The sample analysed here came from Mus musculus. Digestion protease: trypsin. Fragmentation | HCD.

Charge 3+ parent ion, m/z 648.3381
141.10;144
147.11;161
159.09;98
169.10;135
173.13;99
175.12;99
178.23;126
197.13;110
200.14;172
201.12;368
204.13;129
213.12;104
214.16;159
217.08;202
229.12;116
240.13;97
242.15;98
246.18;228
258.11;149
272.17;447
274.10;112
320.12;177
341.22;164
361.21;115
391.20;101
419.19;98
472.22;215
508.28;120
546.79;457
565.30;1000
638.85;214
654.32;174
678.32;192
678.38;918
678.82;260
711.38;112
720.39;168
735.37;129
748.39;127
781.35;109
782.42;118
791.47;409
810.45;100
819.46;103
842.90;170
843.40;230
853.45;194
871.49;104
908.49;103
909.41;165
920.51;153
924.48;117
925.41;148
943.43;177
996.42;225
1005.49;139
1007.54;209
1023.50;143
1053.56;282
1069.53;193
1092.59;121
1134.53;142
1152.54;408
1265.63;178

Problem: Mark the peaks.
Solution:
m/z 147.11: y1
m/z 246.18: y2
m/z 320.12: internal-GFD
m/z 361.21: y3
m/z 419.19: internal-GFDV
m/z 508.28: y4
m/z 565.30: y5
m/z 654.32: y12-NH3++
m/z 678.38: y6
m/z 720.39: a6
m/z 748.39: b6
m/z 791.47: y7
m/z 920.51: y8
m/z 1005.49: b9-H2O
m/z 1007.54: y9
m/z 1023.50: b9
m/z 1134.53: b10-H2O
m/z 1152.54: b10
m/z 1265.63: b11

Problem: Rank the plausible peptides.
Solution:
1) FKTELESTSEIIGFDVK (prob. 0.99)

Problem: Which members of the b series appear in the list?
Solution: b6, b9, b10 and b11.

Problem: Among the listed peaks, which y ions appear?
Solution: y1, y2, y3, y4, y5, y6, y7, y8 and y9.